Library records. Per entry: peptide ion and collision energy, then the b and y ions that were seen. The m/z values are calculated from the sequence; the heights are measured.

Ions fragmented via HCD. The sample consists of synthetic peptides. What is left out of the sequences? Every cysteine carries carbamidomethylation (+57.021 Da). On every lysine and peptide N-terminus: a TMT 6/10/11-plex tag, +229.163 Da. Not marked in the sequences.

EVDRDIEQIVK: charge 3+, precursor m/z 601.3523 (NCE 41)
<pre>
(1426.7739,2) b10
(1327.7056,4) b9
(1214.6215,9) b8
(1086.5629,10) b7
(1073.6404,8) y7
(958.6135,6) y6
(957.5203,2) b6
(844.4362,7) b5
(729.4092,3) b4
(722.4221,10) y10²⁺
(716.4868,22) y4
(713.8906,9) b10²⁺
(672.8879,2) y9²⁺
(664.3564,22) b9²⁺
(615.3744,22) y8²⁺
(607.8144,57) b8²⁺
(588.4282,38) y3
(573.3082,48) b3
(543.7851,33) b7²⁺
(479.2638,6) b6²⁺
(475.3441,96) y2
(458.2812,22) b2
(422.7217,53) b5²⁺
(376.2757,100) y1
(365.2083,11) b4²⁺
(359.2128,31) b1
</pre>

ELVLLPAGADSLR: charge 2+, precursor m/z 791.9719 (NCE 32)
<pre>
(1408.8250,4) b12
(1295.7408,3) b11
(1224.7311,26) y12
(1208.7089,12) b10
(1111.6470,27) y11
(1093.6819,2) b9
(1022.6448,2) b8
(1012.5786,45) y10
(965.6233,4) b7
(899.4945,33) y9
(797.5334,94) b5
(786.4105,100) y8
(689.3577,4) y7
(684.4493,85) b4
(618.3206,4) y6
(571.3653,71) b3
(561.2991,1) y5
(490.2620,3) y4
(472.2969,54) b2
(393.7089,1) y8²⁺
(375.2350,68) y3
(359.2128,53) b1
(288.2030,4) y2
(175.1190,25) y1
</pre>

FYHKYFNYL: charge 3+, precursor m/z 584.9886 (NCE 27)
<pre>
(1076.5978,2) y6
(811.4320,14) b8²⁺
(729.9003,100) b7²⁺
(677.3608,2) b3
(672.8789,53) b6²⁺
(607.3320,2) y7²⁺
(599.3447,49) b5²⁺
(556.2766,2) y4
(540.3019,7) b2
(517.8130,56) b4²⁺
(409.2082,7) y3
(377.2386,2) b1
(339.1841,9) b3²⁺
(295.1652,33) y2
(132.1019,7) y1
</pre>

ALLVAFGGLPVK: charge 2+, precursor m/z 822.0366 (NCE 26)
<pre>
(1342.8660,3) y11
(1267.7976,6) b11
(1229.7819,7) y10
(1116.6979,16) y9
(1071.6764,34) b9
(1017.6295,36) y8
(958.5923,11) b8
(946.5923,30) y7
(901.5709,13) b7
(844.5494,40) b6
(799.5239,53) y6
(742.5024,19) y5
(697.4810,49) b5
(685.4810,10) y4
(626.4438,68) b4
(572.3969,100) y3
(527.3754,45) b3
(475.3441,2) y2
(414.2914,23) b2
(376.2757,28) y1
(301.2073,13) b1
</pre>

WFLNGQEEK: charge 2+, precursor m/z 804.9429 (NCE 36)
<pre>
(1233.6101,20) b8
(1193.6364,76) y8
(1104.5675,19) b7
(1046.5680,56) y7
(975.5250,16) b6
(933.4839,66) y6
(847.4664,16) b5
(819.4410,52) y5
(790.4449,34) b4
(676.4020,44) b3
(634.3609,25) y3
(563.3179,79) b2
(505.3183,44) y2
(416.2495,100) b1
(376.2757,53) y1
</pre>

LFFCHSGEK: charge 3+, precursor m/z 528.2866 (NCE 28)
<pre>
(934.4807,2) b5
(797.4218,60) b4
(786.4307,9) y5
(649.3718,100) y4
(637.3911,28) b3
(620.8027,3) y8²⁺
(604.2920,12) b8²⁺
(562.3398,84) y3
(547.2686,2) y7²⁺
(539.7707,7) b7²⁺
(511.2600,55) b6²⁺
(505.3183,12) y2
(490.3227,15) b2
(473.7343,7) y6²⁺
(467.7440,43) b5²⁺
(393.7190,28) y5²⁺
(376.2757,18) y1
(343.2543,4) b1
(325.1895,1) y4²⁺
</pre>

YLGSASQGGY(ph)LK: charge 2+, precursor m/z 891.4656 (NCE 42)
<pre>
(1276.6136,2) y10
(1061.5229,4) y7
(1050.5417,5) b9
(993.5203,4) b8
(936.4988,7) b7
(846.4324,12) y5
(808.4402,10) b6
(789.4109,5) y4
(732.3895,3) y3
(721.4082,16) b5
(650.3711,27) b4
(563.3391,23) b3
(506.3176,30) b2
(489.3598,21) y2
(393.2336,100) b1
(376.2757,60) y1
</pre>

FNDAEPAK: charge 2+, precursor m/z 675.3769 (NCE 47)
<pre>
(974.4781,2) b7
(973.5152,1) y7
(903.4410,2) b6
(859.4723,2) y6
(806.3882,16) b5
(744.4453,5) y5
(677.3456,20) b4
(673.4082,3) y4
(606.3085,100) b3
(544.3656,66) y3
(491.2816,14) b2
(447.3128,13) y2
(377.2386,24) b1
(376.2757,54) y1
</pre>

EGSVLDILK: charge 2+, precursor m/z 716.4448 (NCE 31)
<pre>
(1073.6768,31) y8
(1056.6139,32) b8
(1016.6553,4) y7
(943.5298,33) b7
(929.6233,10) y6
(830.4457,100) b6
(717.4708,31) y4
(715.4188,27) b5
(602.4438,83) y3
(602.3347,32) b4
(503.2663,21) b3
(489.3598,37) y2
(416.2343,6) b2
(376.2757,76) y1
(359.2128,33) b1
</pre>

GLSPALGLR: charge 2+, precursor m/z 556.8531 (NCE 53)
<pre>
(826.5145,2) y8
(825.5032,2) b7
(768.4817,4) b6
(713.4304,3) y7
(655.3976,28) b5
(626.3984,8) y6
(584.3605,5) b4
(529.3456,3) y5
(487.3078,86) b3
(458.3085,7) y4
(400.2757,54) b2
(345.2245,11) y3
(288.2030,13) y2
(287.1917,73) b1
(175.1190,100) y1
</pre>

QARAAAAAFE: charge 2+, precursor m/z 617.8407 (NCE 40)
<pre>
(940.5526,33) b8
(877.4526,10) y9
(869.5154,35) b7
(798.4783,22) b6
(727.4412,4) b5
(585.3670,7) b3
(544.3141,13) b9²⁺
(470.7799,64) b8²⁺
(435.2614,100) b7²⁺
(429.2659,12) b2
(399.7428,42) b6²⁺
(364.2242,14) b5²⁺
(358.2288,24) b1
(295.1288,64) y2
(148.0604,36) y1
</pre>

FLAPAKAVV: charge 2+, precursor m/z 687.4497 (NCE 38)
<pre>
(997.6607,16) y8
(884.5767,25) y7
(813.5396,66) y6
(729.4497,7) b5
(716.4868,5) y5
(658.4125,6) b4
(645.4497,11) y4
(628.9102,42) b8²⁺
(579.3760,63) b7²⁺
(561.3598,88) b3
(543.8574,44) b6²⁺
(490.3227,84) b2
(407.2734,2) y6²⁺
(377.2386,100) b1
</pre>

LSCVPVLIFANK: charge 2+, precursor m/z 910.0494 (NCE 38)
<pre>
(1476.8446,4) y11
(1443.8231,2) b11
(1389.8125,2) y10
(1329.7802,2) b10
(1258.7430,4) b9
(1229.7819,3) y9
(1130.7135,43) y8
(1111.6747,9) b8
(1033.6608,3) y7
(998.5906,15) b7
(934.5923,13) y6
(885.5065,20) b6
(821.5082,16) y5
(786.4381,3) b5
(708.4242,38) y4
(689.3854,59) b4
(590.3170,100) b3
(561.3558,28) y3
(490.3187,27) y2
(430.2863,27) b2
(376.2757,28) y1
(343.2543,33) b1
</pre>